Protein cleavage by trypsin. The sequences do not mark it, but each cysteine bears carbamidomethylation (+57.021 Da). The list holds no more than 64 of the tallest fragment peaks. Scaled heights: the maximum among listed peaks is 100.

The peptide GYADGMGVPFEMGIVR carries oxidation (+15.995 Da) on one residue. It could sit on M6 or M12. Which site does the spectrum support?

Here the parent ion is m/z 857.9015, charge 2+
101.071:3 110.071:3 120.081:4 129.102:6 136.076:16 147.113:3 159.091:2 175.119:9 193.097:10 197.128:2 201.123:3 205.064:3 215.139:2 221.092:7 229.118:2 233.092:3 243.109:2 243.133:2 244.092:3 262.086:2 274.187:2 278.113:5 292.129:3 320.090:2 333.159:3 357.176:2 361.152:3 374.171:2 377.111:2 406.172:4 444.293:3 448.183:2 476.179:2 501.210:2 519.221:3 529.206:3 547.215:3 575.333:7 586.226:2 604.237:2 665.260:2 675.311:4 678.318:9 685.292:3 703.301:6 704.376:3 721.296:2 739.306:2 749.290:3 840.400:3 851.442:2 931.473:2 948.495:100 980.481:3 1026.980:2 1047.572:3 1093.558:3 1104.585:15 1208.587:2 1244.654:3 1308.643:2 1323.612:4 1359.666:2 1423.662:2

Answer: M6 (GYADGM(ox)GVPFEMGIVR). ion(s): y(5) at 575.333, y(8) at 948.495 and y(10) at 1104.585 | fits: M6 | does not fit: M12.

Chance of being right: 99%
Labelled peaks: 120.08 immonium F | 136.08 immonium Y | 175.12 y(1) | 193.10 a(2) | 197.13 int(VP) | 205.06 int(GM(ox)) | 221.09 b(2) | 244.09 int(ADG) | 262.09 int(GM(ox)G) | 274.19 y(2) | 292.13 b(3) | 320.09 int(DGM(ox)) | 361.15 int(GM(ox)GV) | 374.17 int(PFE) | 377.11 int(DGM(ox)G) | 444.29 y(4) | 547.22 b(6)-CH4SO | 575.33 y(5) | 604.24 b(7)-CH4SO | 703.30 b(8)-CH4SO | 704.38 y(6) | 749.29 b(8)-H2O | 851.44 y(7) | 931.47 y(8)-NH3 | 948.50 y(8) | 1047.57 y(9) | 1104.59 y(10) | 1308.64 y(12) | 1359.67 y(13)-CH4SO | 1423.66 y(13)